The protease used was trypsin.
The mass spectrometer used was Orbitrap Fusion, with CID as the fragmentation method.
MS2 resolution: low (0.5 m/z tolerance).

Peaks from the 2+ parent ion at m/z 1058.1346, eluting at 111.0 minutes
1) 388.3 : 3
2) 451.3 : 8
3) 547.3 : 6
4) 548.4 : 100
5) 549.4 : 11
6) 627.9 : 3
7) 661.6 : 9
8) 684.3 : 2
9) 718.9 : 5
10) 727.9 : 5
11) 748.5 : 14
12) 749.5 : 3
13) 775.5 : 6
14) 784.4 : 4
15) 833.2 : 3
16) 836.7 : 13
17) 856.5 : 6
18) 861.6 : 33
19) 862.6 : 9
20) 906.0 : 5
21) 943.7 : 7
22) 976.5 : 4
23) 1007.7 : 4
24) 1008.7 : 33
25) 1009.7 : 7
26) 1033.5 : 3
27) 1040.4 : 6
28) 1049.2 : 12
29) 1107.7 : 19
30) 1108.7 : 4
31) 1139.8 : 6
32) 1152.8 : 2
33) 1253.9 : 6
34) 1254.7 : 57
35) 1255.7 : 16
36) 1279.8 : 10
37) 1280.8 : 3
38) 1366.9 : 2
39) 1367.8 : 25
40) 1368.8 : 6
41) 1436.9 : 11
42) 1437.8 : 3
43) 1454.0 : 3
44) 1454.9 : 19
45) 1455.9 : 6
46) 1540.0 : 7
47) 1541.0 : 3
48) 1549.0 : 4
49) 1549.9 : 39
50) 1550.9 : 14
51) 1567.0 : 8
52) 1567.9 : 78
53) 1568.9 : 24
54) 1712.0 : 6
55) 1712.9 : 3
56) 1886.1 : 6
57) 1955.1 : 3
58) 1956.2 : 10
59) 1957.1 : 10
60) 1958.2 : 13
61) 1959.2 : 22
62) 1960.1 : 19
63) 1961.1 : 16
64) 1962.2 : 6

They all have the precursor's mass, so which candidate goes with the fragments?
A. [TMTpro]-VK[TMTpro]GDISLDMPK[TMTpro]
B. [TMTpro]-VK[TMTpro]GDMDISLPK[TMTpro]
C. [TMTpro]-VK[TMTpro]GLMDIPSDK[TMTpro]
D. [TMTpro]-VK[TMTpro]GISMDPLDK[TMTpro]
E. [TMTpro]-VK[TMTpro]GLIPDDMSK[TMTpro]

Selected: B, [TMTpro]-VK[TMTpro]GDMDISLPK[TMTpro]. The b and y ions that match come to 14 for A, 22 for B, 8 for C, 11 for D and 7 for E.

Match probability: 99%
Assigned peaks: 451.3 -> y1, 548.4 -> y2, 549.4 -> y2 iso1, 627.9 -> b6(2+), 661.6 -> y3, 727.9 -> b8(2+), 748.5 -> y4, 749.5 -> y4 iso1, 833.2 -> b10(2+), 836.7 -> b2, 856.5 -> y10(2+), 861.6 -> y5, 862.6 -> y5 iso1, 976.5 -> y6, 1008.7 -> b4, 1009.7 -> b4 iso1, 1049.2 -> prec-H2O(2+), 1107.7 -> y7, 1108.7 -> y7 iso1, 1139.8 -> b5, 1254.7 -> b6, 1255.7 -> b6 iso1, 1279.8 -> y9, 1280.8 -> y9 iso1, 1367.8 -> b7, 1368.8 -> b7 iso1, 1436.9 -> b8-H2O, 1454.9 -> b8, 1455.9 -> b8 iso1, 1540.0 -> a9, 1549.9 -> b9-H2O, 1567.9 -> b9, 1568.9 -> b9 iso1, 1712.0 -> y10, 1712.9 -> y10 iso1